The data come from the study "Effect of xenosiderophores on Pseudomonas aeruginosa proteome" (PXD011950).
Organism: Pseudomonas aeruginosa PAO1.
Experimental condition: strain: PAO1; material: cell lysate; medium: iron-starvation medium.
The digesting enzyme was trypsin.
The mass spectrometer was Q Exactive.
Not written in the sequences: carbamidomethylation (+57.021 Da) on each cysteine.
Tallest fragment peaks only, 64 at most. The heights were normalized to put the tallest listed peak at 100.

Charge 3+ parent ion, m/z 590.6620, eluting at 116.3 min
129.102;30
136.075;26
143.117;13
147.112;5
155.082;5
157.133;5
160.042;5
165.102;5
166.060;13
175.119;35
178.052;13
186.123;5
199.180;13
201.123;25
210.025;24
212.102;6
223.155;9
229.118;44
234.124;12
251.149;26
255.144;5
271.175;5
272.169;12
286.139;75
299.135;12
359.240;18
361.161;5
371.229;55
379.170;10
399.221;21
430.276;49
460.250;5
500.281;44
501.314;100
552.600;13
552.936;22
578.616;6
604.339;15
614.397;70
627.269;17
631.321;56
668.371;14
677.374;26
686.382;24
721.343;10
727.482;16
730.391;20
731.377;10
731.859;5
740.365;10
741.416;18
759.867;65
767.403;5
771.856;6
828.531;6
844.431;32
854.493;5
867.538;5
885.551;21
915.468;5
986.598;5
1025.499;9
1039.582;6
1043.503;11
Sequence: VEGIPGGSSTGTLLAAALR, 99%
Molecular formula: C76H132N22O26
Theoretical neutral mass: 1768.9683 Da
Error: -2.3 ppm
Bond coverage: 12 of 18
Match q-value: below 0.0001
Protein: Cysteine synthase B (PA0399, Q9I6A1)
Protein's organism: Pseudomonas aeruginosa
Neutral mass: 1768.964 Da
Residues whose order the peaks leave open: V1-E2, P5-S9, A17-L18
Labelled peaks: 501.314 is y5; 286.139 is b3; 614.397 is y6; 430.276 is y4; 229.118 is b2; 175.119 is y1; 677.374 is y15-H2O++; 201.123 is a2; 686.382 is y15++; 399.221 is b4; 885.551 is y9; 359.240 is y3; 727.482 is y7; 299.135 is int. PGGS; 1043.503 is b12; 212.102 is int. PGG; 828.531 is y8; 867.538 is y9-H2O; 271.175 is y2-NH3; 986.598 is y10; 155.082 is int. PG
Likely interfering peptide: LKEELQLANVMEVPR, charge 3, m/z 590.33; its peaks: 272.169 is y2; 371.229 is b3; 500.281 is y4; 631.321 is y5; 730.391 is y6; 741.416 is b6; 844.431 is y7; 854.493 is b7; 915.468 is y8; 1039.582 is b9